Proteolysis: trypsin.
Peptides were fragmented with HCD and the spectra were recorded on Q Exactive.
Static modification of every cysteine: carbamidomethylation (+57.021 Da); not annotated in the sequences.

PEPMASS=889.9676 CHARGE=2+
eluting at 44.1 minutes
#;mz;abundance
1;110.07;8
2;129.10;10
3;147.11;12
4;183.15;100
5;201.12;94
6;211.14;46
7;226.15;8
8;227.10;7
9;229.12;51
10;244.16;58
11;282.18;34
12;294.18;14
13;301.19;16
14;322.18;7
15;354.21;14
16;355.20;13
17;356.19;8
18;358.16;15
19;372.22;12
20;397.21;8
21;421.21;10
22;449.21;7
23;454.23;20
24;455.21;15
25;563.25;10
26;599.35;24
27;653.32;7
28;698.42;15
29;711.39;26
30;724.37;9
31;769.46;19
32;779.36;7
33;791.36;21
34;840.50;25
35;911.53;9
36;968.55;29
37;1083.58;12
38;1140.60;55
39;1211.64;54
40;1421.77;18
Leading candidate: DIEPIAGDGAAAVNLQPK - secure, 99%
Mods: none; Backbone bonds with an ion: 15 of 17; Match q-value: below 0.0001; Precursor neutral mass: 1777.921 Da; Order not shown by the fragments: D1-I2, N14-L15
Fragment assignments: 147.11: y1 | 244.16: y2 | 372.22: y3 | 599.35: y5 | 698.42: y6 | 769.46: y7 | 840.50: y8 | 911.53: y9 | 968.55: y10 | 1083.58: y11 | 1140.60: y12 | 1211.64: y13 | 1421.77: y15 | 711.39: y15^2 | 229.12: b2 | 358.16: b3 | 455.21: b4 | 129.10: y1-18 | 226.15: y2-18 | 354.21: y3-18 | 355.20: y3-17 | 201.12: a2 | 183.15: internal PI-28 | 211.14: internal PI | 227.10: internal EP | 282.18: internal PIA | 356.19: internal NLQ | 454.23: internal PIAGD